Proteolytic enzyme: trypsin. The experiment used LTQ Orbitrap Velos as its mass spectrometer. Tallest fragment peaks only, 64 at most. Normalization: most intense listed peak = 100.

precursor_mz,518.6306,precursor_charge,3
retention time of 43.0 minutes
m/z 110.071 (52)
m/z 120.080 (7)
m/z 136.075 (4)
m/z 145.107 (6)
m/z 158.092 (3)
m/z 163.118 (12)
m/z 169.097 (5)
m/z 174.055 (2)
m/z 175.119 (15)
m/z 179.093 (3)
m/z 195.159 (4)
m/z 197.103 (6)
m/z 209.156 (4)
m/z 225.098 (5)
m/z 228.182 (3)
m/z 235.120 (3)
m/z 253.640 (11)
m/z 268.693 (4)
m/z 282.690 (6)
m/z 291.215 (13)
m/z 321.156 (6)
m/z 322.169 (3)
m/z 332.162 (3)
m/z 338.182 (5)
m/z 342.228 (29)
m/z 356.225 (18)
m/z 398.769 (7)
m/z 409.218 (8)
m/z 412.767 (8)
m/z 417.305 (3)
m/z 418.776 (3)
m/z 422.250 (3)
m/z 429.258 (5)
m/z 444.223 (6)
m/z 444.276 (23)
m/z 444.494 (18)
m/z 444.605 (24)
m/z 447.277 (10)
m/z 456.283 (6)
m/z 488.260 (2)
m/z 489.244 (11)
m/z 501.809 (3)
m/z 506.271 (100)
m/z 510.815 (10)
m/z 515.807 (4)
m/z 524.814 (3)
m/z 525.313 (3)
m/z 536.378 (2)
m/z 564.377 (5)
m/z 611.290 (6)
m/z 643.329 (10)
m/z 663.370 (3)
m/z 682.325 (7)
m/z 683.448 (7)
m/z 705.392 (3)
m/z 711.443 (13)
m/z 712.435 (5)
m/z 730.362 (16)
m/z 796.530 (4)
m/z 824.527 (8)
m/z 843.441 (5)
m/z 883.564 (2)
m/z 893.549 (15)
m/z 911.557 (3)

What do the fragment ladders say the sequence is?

Converting the precursor at m/z 518.6306 (3+) to neutral mass gives 1552.870 Da.

y series read C-terminus first; origin at water plus a proton (19.018):
y1 175.119: +156.101 = R
y2 338.182: +163.063 = Y
y3 409.218: +71.036 = A
y4 506.271: +97.053 = P
y5 643.329: +137.058 = H
y6 730.362: +87.033 = S
y7 843.441: +113.079 = L/I
Between the last y ion and the whole peptide (MH+): 710.44 = a gap, not read here

Reading the b ions from the N-terminus, with a proton (1.007) as the start:
b1 417.305: +416.298 = K(+144.10) with the terminal +144.10
b2 564.377: +147.072 = F
b3 711.443: +147.066 = F
b4 824.527: +113.084 = L/I
b5 911.557: +87.030 = S

Assigned peptide [+144.1021]-K[+144.1021]FFLSHPAYR, theoretical mass 1552.876 Da. These steps cannot tell L from I.

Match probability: 0.99
Fragment annotation:
110.071	H immonium
120.080	F immonium
136.075	Y immonium
145.107	intact tag
158.092	y(1)-17
169.097	internal-PA
175.119	y(1)
197.103	internal-SH-28
209.156	b(1)^2+
225.098	internal-SH
235.120	internal-HP
253.640	y(4)^2+
282.690	b(2)^2+
321.156	y(2)-17
322.169	y(5)^2+
332.162	internal-PAY
338.182	y(2)
356.225	b(3)^2+
409.218	y(3)
412.767	b(4)^2+
417.305	b(1)
447.277	b(5)-18^2+
456.283	b(5)^2+
488.260	y(4)-18
489.244	y(4)-17
506.271	y(4)
515.807	b(6)-18^2+
524.814	b(6)^2+
525.313	b(6)^2+ M+1
536.378	a(2)
564.377	b(2)
643.329	y(5)
683.448	a(3)
711.443	b(3)
712.435	b(3) M+1
730.362	y(6)
796.530	a(4)
824.527	b(4)
843.441	y(7)
883.564	a(5)
893.549	b(5)-18
911.557	b(5)